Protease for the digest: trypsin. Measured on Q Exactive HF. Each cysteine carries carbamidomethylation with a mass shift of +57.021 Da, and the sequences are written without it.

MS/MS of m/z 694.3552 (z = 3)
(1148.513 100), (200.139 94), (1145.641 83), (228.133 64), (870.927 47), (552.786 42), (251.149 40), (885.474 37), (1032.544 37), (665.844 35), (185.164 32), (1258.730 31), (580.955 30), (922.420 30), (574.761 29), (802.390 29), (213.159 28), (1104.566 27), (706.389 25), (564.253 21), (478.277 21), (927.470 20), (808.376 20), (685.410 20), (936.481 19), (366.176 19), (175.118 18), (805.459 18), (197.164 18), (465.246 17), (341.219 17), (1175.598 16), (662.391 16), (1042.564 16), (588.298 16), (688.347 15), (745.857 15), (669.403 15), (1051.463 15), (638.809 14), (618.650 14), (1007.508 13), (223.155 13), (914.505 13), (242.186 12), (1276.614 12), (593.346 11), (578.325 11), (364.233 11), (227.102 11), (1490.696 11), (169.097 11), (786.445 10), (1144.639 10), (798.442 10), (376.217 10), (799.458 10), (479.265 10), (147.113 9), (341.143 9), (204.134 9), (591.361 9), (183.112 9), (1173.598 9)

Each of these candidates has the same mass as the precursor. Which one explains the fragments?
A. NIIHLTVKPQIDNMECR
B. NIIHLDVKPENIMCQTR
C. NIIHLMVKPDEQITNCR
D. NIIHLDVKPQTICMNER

(B)
The b and y ion matches total 10 for A, 21 for B, 10 for C and 18 for D.

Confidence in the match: 90%
Fragment ions: y9 1148.51; a2 200.14; b2 228.13; y14^2 870.93; int(IH) 251.15; y14^3 580.96; y7 922.42; y9^2 574.76; y13^2 802.39; b6 706.39; y4 564.25; b4 478.28; y15^2 927.47; y6 808.38; int(HLD) 366.18; y1 175.12; b7 805.46; int(HLDV) 465.25; b3 341.22; y11^2 688.35; y12^2 745.86; y8 1051.46; y10^2 638.81; y15^3 618.65; int(IH-28) 223.16; y10 1276.61; int(IIH) 364.23; int(PE) 227.10; y12 1490.70; int(PEN) 341.14; b5 591.36
Another precursor seems to contribute: VIAPAGETAFNIGK [z=2] - y1 147.11; y2 204.13; b2 213.16; y5 578.33; y9 936.48; y10 1007.51; y11 1104.57; y12 1175.60